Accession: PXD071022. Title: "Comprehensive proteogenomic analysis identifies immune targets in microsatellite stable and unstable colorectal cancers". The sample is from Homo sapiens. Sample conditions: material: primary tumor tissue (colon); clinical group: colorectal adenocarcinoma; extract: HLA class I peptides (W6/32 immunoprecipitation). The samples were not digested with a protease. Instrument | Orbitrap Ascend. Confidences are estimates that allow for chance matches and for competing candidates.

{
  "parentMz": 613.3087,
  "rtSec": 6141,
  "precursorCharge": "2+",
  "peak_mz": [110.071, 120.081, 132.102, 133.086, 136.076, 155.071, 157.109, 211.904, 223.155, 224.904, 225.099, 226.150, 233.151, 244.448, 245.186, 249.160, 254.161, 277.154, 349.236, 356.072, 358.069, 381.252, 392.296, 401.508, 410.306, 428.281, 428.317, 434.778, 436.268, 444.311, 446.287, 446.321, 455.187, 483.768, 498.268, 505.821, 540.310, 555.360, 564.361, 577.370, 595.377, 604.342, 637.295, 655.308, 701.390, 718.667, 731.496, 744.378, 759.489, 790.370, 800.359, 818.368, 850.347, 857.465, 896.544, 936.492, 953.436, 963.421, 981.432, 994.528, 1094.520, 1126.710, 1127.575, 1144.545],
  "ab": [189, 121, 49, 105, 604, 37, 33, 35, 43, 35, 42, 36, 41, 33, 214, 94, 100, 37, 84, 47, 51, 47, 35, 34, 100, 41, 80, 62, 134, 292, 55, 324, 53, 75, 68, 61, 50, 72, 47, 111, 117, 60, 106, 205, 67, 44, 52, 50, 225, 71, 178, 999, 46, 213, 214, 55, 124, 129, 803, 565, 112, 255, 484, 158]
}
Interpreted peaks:
132.102	y1
245.186	y2
225.099	b2
455.187	b4
655.308	b6
818.368	b7
981.432	b8
1094.520	b9
637.295	b6-18
800.359	b7-18
963.421	b8-18
790.370	a7
953.436	a8
249.160	LY-28 internal
277.154	LY internal
110.071	H immonium
136.076	Y immonium
Peptide: SHETSLYYLL
Estimated probability: 99%
PTMs: none | Molecular formula: C57H84N12O18 | Calculated monoisotopic mass: 1224.6027 Da | Matched intensity: 44% | Bonds covered: 6 of 9 | Source protein: Protein CLEC16A (CLEC16A, Q2KHT3) | Taxon: Homo sapiens | Order taken from the database: S1-H2, E3-T4, S5-L6